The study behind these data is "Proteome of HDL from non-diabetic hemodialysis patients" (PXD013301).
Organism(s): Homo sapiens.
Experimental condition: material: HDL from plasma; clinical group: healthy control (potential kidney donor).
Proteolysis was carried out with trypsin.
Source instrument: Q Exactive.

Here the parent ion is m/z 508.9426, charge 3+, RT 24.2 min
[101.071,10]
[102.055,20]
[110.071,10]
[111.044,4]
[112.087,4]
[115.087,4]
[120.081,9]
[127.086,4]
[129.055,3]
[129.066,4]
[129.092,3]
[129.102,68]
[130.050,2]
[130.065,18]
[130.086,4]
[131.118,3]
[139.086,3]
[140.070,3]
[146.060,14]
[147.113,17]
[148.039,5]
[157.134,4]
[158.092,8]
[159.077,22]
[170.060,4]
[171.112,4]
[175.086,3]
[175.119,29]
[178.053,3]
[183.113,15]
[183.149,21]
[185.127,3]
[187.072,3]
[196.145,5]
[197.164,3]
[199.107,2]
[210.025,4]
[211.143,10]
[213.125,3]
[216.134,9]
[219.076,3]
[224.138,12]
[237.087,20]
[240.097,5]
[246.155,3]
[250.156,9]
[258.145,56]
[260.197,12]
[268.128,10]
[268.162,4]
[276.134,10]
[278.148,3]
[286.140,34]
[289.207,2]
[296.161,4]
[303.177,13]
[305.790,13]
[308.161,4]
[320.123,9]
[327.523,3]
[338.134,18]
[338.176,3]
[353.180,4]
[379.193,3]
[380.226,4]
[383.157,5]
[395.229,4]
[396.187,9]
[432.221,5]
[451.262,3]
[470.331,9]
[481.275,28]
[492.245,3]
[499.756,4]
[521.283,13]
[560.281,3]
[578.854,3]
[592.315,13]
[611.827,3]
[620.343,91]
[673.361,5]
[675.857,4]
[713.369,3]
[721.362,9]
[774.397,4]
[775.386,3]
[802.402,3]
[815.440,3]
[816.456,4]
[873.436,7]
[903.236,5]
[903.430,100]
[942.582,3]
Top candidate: VE(cam)PLRAELQEGAR
Match probability: 55%
Could also be: (cam)-VEPLRAELQEGAR (confidence 35%)
The fragments leave the site open.
Protein match: Apolipoprotein A-I (APOA1, P02647) | Organism: Homo sapiens
Assignments for the leading candidate: 101.071 is imm. Q | 102.055 is imm. E | 112.087 is imm. R-NH3 | 158.092 is y1-NH3 | 175.119 is y1 | 246.155 is y2 | 258.145 is a2 | 268.128 is b2-H2O | 286.140 is b2 | 303.177 is y3 | 432.221 is y4 | 560.281 is y5 | 611.827 is b10 2+ | 620.343 is y11 2+ | 673.361 is y6 | 675.857 is b12 2+ | 713.369 is y12 2+ | 802.402 is y7 | 873.436 is y8